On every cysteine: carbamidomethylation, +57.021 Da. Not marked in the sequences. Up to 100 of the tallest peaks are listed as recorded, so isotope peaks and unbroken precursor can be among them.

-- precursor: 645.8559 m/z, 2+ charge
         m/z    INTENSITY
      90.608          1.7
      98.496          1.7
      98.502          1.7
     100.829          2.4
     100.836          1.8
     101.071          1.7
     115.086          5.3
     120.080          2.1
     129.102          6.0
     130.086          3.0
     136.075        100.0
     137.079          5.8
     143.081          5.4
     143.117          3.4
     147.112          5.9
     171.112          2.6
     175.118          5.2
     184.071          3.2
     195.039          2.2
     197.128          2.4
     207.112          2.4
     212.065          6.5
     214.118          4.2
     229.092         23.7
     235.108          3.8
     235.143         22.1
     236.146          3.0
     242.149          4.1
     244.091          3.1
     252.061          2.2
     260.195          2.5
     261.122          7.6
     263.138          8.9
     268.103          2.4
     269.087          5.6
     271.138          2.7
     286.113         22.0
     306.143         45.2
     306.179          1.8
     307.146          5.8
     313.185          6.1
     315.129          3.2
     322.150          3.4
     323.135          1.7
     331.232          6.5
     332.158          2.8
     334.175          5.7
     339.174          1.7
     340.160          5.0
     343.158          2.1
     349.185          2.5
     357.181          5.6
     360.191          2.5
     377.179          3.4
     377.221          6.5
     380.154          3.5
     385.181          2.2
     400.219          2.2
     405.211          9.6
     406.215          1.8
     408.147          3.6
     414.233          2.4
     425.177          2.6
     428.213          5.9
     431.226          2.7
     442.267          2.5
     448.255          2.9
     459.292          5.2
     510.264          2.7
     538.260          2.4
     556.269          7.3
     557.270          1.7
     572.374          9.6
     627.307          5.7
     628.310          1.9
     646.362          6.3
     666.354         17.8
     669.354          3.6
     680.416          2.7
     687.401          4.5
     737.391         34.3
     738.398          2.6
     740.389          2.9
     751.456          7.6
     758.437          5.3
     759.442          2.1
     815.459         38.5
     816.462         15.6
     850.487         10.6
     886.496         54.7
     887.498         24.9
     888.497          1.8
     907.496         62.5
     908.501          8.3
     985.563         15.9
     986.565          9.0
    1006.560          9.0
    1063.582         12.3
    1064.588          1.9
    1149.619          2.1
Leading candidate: not identified

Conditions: Metaproteomics of free-living bacterioplankton (0.2–3 µm) during a North Sea spring phytoplankton bloom, sampled at 7 am and 9 pm on three consecutive days to resolve semi-diurnal changes, plus single morning samples six days before and four days after to capture longer-term changes. Each filter was analysed in replicate by gel fractionation LC-MS/MS. Sample conditions: organism: bacterioplankton community (unclassified bacteria); material: seawater, 0.2-3 µm filter fraction (free-living bacteria); setting: coastal North Sea, 1 m depth, spring phytoplankton bloom; time: sampling day 7; time of day: 9 pm (late); fraction: gel slice 20. Peptides were produced with trypsin as the protease. Mass spectrometer: Q Exactive. Fragmentation method: HCD.